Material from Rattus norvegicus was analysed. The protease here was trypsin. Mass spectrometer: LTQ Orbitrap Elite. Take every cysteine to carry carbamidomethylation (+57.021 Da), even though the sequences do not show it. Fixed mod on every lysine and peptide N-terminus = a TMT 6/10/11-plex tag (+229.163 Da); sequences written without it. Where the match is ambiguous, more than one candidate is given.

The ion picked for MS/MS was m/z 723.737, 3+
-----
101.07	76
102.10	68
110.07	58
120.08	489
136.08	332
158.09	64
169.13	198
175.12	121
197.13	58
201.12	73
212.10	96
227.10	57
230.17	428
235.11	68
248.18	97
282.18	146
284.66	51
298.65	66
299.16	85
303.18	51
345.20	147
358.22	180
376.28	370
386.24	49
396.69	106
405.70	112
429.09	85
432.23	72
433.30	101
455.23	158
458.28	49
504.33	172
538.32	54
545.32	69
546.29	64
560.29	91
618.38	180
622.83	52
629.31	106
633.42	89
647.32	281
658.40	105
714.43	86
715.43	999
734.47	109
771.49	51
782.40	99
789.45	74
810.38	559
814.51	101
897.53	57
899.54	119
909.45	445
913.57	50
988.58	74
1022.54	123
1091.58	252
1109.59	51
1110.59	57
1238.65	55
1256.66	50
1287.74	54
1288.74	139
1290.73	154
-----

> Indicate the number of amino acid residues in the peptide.
15 residues.

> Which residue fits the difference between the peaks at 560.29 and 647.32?
The interval measures 87.03 and matches serine (S), residue mass 87.03.

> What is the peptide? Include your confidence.
SDQSYVISFVVPNQK
Confidence in the match: 0.98

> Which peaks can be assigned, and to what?
715.43 y4, 810.38 b5, 120.08 F immonium, 909.45 b6, 230.17 cleaved tag, 376.28 y1, 136.08 Y immonium, 647.32 b4, 169.13 int VP-28, 618.38 y3, 358.22 y4^2, 504.33 y2, 1022.54 b7, 629.31 b4-18, 212.10 int PN, 560.29 b3, 101.07 Q immonium, 201.12 int IS, 432.23 b2, 235.11 int SF, 197.13 int VP, 913.57 y6